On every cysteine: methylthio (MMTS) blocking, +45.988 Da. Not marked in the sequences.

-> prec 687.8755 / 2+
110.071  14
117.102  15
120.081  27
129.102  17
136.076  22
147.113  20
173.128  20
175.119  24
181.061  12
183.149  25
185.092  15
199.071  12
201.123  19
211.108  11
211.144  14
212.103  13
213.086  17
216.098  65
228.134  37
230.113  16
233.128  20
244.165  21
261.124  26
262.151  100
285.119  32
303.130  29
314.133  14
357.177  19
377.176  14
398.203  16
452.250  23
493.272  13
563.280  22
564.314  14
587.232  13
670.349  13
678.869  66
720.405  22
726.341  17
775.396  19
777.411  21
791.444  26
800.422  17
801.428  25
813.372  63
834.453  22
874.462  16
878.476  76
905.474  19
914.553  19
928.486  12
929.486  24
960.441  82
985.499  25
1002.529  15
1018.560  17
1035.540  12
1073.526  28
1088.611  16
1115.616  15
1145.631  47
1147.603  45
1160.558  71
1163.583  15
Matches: {"VQELQSLGFEPK": "90%"}
Mods: none; Molecular formula: C62H99N15O20; Precursor error: +12.6 ppm; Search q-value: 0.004; From protein: RBR-type E3 ubiquitin transferase (Rnf31, E9PU29); Residues: 570-581; Taxon: Rattus norvegicus; Order taken from the database: V1-Q2, S6-F9
Peak identities:
  120.081 imm. F
  129.102 y1-H2O
  147.113 y1
  211.108 b2-NH3
  228.134 b2
  244.165 y2
  357.177 b3
  452.250 b4-H2O
  678.869 prec-H2O++
  777.411 y7
  905.474 y8
  985.499 b9-NH3
  1002.529 b9
  1018.560 y9
  1147.603 y10
Probable co-eluting peptide: QTGPISATLVMTR (2+), giving y1 175.119, b2 230.113, y6 720.405, y7 791.444, y8 878.476, y10 1088.611, y11 1145.631

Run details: The sample material stems from Rattus norvegicus. The sample: strain: BXH6 recombinant inbred; material: liver; genotype: Tuft1 nonsense mutant. The protease here was trypsin. Which instrument and fragmentation? Orbitrap Exploris 480 and HCD.